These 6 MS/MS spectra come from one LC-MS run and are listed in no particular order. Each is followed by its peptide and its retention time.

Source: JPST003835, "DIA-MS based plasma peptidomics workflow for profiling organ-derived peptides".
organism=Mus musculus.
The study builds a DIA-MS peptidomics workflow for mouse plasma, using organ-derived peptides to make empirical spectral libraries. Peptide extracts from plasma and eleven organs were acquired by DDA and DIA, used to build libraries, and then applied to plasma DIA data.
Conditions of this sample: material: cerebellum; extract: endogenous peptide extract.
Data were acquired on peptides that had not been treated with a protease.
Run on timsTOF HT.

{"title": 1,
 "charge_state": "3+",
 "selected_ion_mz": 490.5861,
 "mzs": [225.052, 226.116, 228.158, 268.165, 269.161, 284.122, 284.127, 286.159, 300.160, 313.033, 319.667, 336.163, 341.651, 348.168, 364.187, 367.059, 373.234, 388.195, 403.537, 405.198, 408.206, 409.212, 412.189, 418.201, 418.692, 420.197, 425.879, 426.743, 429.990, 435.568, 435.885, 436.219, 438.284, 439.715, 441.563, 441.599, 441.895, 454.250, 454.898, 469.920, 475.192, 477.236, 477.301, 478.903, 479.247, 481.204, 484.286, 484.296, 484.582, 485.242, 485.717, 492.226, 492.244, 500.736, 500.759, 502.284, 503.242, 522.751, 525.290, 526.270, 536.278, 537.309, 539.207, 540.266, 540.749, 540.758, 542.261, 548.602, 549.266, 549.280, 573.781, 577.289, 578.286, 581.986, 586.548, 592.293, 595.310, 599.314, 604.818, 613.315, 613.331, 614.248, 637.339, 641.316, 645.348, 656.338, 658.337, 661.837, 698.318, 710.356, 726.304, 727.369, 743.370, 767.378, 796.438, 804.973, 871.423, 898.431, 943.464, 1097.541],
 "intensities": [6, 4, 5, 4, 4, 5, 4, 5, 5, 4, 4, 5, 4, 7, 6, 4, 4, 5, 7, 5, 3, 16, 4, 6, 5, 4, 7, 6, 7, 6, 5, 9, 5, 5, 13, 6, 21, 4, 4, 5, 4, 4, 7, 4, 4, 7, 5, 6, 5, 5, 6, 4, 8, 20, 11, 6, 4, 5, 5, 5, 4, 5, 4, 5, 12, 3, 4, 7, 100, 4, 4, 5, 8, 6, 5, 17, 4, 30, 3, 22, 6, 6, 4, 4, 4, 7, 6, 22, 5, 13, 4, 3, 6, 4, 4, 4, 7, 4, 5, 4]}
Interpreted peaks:
ion	m/z
y2	269.161
y4	484.286
y6	727.369
y6(2+)	364.187
y9(2+)	500.736
y10	1097.541
y10(2+)	549.266
y11(2+)	613.315
y11(3+)	409.212
y12(2+)	661.837
y12(3+)	441.563
b5	599.314
b5(2+)	300.160
b6	656.338
b7	743.370
b8	871.423
b8(2+)	436.219
y6-NH3	710.356
y9-NH3(2+)	492.226
y10-H2O(2+)	540.266
y10-NH3(2+)	540.749
b6-H2O(2+)	319.667
b11-H2O(2+)	592.293
parent-H2O(3+)	484.582
internal PEG	284.122
y12(3+) iso1	441.895
Peptide call: FPKPEGSQDKSLH
Conf.: 99%
Other contenders: nothing close
Recorded at 8.5 min

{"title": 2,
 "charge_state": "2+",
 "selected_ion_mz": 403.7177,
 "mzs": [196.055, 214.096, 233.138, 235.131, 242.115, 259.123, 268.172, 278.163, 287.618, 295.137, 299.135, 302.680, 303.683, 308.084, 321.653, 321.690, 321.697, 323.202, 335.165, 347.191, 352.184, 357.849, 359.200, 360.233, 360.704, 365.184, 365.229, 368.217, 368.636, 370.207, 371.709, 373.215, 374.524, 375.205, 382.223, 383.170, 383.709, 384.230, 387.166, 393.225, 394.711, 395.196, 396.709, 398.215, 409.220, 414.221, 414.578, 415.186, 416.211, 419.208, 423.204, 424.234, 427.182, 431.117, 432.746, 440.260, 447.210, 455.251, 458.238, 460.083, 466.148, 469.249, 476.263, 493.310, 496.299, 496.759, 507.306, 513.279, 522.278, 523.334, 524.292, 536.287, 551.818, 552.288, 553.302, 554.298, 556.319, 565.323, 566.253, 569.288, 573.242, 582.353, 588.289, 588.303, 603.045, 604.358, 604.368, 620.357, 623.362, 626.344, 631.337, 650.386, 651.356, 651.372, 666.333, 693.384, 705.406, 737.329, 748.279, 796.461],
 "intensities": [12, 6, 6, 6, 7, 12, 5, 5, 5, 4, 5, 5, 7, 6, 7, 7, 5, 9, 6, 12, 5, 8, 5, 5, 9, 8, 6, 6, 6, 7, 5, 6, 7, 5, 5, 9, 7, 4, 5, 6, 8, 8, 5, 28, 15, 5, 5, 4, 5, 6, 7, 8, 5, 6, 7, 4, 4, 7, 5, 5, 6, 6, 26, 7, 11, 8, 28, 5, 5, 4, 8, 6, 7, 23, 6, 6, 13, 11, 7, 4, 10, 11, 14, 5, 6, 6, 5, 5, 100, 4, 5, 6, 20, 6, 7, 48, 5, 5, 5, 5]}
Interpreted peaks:
ion	m/z
y4	409.220
y5	565.323
y7	693.384
y7(2+)	347.191
b3	242.115
b4	398.215
b6	552.288
b7	651.356
a6	524.292
a7	623.362
parent-H2O(2+)	394.711
parent-NH3(2+)	395.196
internal GARP	382.223
Peptide call: [+42.0106]-AGARPGVH
Conf.: 98%
Other contenders: nothing close
Recorded at 6.4 min

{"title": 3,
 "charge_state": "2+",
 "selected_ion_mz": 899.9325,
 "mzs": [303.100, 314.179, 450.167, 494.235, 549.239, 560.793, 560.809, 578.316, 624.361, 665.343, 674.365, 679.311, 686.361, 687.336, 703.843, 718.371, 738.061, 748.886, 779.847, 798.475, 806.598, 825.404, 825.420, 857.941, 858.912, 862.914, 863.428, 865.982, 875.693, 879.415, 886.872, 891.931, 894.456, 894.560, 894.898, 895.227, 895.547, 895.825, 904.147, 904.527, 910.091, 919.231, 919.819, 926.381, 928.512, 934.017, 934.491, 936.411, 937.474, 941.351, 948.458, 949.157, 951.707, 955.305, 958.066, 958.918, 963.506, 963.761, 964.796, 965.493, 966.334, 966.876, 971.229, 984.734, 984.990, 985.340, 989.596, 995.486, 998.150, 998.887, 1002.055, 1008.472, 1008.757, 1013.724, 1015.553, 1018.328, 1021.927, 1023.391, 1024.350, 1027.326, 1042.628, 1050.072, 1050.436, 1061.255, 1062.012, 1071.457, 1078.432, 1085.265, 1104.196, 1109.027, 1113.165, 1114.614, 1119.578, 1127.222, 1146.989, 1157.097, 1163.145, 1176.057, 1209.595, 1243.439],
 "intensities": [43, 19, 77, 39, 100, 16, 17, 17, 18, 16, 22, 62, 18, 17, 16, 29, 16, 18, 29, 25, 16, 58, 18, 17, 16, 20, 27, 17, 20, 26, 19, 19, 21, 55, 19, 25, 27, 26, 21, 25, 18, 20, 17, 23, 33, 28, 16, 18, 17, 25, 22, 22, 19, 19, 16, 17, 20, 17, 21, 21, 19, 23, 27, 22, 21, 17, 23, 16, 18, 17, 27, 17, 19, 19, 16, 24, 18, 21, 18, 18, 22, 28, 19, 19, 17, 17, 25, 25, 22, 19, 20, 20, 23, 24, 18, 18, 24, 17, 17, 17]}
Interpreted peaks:
ion	m/z
y4	494.235
y7	679.311
y9	863.428
y11	1119.578
y14(2+)	748.886
b2	303.100
b3	450.167
b4	549.239
b13(2+)	703.843
b15(2+)	825.404
Peptide call: [+42.0106]-MEFVMKQALGGATKDM
Conf.: 99%
Other contenders: nothing close
Recorded at 47.4 min

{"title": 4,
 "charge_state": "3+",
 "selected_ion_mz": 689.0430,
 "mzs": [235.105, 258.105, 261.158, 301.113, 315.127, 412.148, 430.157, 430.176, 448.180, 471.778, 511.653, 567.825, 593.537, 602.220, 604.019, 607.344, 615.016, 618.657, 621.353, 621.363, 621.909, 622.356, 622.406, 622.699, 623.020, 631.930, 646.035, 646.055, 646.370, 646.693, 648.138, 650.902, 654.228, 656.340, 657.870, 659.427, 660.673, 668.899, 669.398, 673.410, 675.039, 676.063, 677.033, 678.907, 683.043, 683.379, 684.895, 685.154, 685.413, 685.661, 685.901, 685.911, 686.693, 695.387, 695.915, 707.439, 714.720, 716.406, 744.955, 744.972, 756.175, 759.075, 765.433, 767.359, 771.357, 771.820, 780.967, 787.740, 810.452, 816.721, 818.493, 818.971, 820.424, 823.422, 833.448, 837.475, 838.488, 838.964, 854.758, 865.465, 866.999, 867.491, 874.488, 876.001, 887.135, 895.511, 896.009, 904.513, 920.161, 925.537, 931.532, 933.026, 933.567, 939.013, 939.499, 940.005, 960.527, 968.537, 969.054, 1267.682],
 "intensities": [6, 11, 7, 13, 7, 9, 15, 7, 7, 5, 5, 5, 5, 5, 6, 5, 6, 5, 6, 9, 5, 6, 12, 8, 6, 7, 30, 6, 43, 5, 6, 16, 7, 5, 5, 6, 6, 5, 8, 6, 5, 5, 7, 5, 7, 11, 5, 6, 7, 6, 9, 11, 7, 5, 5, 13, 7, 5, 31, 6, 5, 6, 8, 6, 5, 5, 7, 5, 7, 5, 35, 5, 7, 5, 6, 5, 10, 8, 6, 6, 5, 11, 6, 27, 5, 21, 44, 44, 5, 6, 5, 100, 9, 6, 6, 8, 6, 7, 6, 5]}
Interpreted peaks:
ion	m/z
y11(2+)	659.427
y13(2+)	744.955
y14(2+)	818.493
y15(2+)	876.001
y16(2+)	904.513
y17(2+)	933.026
y17(3+)	622.356
y18(2+)	968.537
y18(3+)	646.035
b3	258.105
b4	315.127
b5	430.157
b16(2+)	865.465
b17(2+)	939.013
y11-NH3(2+)	650.902
y15-H2O(2+)	866.999
y15-NH3(2+)	867.491
y16-H2O(2+)	895.511
y16-NH3(2+)	896.009
b5-H2O	412.148
parent-H2O(3+)	683.043
parent-NH3(3+)	683.379
internal FL	261.158
internal AGGD	301.113
y18(3+) iso1	646.370
Peptide call: [+42.0106]-SAGGDFGNPLRKFKLVFLG
Conf.: 99%
Other contenders: nothing close
Recorded at 48.9 min

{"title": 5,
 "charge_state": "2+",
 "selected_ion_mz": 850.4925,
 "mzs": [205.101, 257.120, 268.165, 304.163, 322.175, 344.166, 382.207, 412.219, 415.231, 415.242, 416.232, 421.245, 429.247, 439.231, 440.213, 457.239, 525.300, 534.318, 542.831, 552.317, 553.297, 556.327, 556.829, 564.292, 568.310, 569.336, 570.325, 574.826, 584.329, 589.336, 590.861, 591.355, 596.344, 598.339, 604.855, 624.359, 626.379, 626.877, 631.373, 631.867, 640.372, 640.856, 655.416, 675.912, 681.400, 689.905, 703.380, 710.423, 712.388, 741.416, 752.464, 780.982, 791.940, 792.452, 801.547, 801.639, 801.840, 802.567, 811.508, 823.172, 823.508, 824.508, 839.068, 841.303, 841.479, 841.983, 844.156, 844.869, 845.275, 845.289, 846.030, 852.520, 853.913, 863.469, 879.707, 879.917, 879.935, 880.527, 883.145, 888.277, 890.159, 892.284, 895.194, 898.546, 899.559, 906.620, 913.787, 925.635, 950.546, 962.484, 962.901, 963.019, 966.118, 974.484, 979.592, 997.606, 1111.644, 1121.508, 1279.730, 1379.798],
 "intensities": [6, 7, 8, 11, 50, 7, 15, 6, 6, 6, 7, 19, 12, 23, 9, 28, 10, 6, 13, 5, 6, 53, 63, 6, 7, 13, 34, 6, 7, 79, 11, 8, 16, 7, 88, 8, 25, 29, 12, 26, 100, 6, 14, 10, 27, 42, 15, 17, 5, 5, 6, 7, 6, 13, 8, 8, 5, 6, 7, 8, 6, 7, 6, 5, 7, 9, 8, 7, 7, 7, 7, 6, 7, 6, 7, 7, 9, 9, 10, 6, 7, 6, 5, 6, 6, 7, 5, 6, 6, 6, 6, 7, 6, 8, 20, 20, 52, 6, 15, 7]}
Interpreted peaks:
ion	m/z
y3	322.175
y4	421.245
y6	589.336
y7	703.380
b3	257.120
b5	457.239
b6	570.325
b8	811.508
b9	898.546
b10	997.606
b11	1111.644
b11(2+)	556.327
b12(2+)	604.855
b13	1279.730
b13(2+)	640.372
b14(2+)	689.905
b16(2+)	791.940
y3-H2O	304.163
y11-H2O(2+)	556.829
b5-H2O	439.231
b5-NH3	440.213
b6-H2O	552.317
b6-NH3	553.297
b7-NH3	681.400
b9-H2O	880.527
b10-H2O	979.592
b12-NH3(2+)	596.344
b13-H2O(2+)	631.373
b13-NH3(2+)	631.867
a5	429.247
parent-H2O(2+)	841.479
parent-NH3(2+)	841.983
internal PAV	268.165
internal VNPA	382.207
internal PAVF	415.231
Peptide call: AANSLLKLSVNPAVFGV
Conf.: 99%
Other contenders: nothing close
Recorded at 48.2 min

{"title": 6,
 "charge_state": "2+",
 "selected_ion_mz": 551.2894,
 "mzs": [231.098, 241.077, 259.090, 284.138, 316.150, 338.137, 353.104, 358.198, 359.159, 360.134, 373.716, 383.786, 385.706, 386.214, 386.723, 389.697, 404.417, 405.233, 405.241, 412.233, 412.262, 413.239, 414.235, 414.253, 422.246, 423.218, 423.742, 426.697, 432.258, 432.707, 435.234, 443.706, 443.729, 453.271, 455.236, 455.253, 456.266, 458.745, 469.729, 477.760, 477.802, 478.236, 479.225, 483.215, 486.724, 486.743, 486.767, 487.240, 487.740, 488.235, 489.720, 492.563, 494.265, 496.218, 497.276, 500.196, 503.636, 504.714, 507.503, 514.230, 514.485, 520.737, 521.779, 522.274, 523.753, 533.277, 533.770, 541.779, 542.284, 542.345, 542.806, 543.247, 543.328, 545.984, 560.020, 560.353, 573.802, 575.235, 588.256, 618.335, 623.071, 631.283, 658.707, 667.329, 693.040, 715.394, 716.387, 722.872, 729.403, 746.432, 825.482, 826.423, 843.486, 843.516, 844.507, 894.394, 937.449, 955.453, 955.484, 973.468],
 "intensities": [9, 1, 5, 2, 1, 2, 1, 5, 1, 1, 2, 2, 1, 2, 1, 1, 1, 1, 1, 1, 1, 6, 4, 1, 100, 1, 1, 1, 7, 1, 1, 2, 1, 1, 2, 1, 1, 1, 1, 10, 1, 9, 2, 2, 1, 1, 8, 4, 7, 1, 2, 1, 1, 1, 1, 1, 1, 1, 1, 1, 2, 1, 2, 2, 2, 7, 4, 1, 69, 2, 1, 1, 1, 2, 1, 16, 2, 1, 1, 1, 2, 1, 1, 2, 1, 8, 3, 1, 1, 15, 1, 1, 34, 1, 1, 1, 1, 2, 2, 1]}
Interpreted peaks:
ion	m/z
y3	432.258
y4	560.353
y5	746.432
y5(2+)	373.716
y6	843.486
y6(2+)	422.246
y7(2+)	486.767
b2	259.090
b6	826.423
b7(2+)	478.236
y4-H2O	542.345
y4-NH3	543.328
y5-NH3	729.403
y6-H2O	825.482
y6-H2O(2+)	413.239
y7-H2O(2+)	477.760
b3-H2O	338.137
b7-H2O	937.449
a2	231.098
parent-H2O(2+)	542.284
internal PW	284.138
internal PWK	412.233
Peptide call: EEPWKREK
Conf.: 99%
Other contenders: nothing close
Recorded at 6.1 min